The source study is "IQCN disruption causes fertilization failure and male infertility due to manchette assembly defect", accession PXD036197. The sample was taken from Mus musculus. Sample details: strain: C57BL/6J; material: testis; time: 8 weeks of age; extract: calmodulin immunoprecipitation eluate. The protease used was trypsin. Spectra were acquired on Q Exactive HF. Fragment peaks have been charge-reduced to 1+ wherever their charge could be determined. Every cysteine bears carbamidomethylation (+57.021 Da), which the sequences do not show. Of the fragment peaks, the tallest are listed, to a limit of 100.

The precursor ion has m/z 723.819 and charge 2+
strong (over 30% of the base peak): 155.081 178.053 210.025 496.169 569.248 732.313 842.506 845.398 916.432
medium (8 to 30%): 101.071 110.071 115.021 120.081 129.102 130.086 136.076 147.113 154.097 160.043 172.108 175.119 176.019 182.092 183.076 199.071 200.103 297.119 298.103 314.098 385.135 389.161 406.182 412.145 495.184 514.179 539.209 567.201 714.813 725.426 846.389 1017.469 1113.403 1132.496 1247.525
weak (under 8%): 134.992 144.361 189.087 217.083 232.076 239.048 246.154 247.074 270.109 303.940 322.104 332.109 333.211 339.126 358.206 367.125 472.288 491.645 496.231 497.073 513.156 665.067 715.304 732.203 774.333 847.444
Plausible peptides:
* QADDTAIYYCAR | almost certain, 99%
PTMs: only the fixed ones
Monoisotopic mass: 1445.6245 Da
Intensity explained: 47%
Cleavages seen: 10 of 11
Observed mass: 1445.623 Da
Termini: one end was not made by the enzyme
Stretches of unproven order: Q1-A2
Labelled peaks:
732.313  y5
845.398  y6
916.432  y7
569.248  y4
175.119  y1
406.182  y3
136.076  Imm-Y
1247.525  y10
1017.469  y8
514.179  b5-NH3
298.103  b3-NH3
182.092  b2-H2O
183.076  b2-NH3
172.108  a2
297.119  b3-H2O
101.071  a1
389.161  y3-NH3
314.098  int. DDT-H2O
199.071  int. DT-H2O
200.103  b2
412.145  b4-H2O
714.813  precursor-H2O 2+
1132.496  y9
332.109  int. DDT
715.304  precursor-NH3 2+
189.087  int. DT-CO
217.083  int. DT
246.154  y2
232.076  int. CA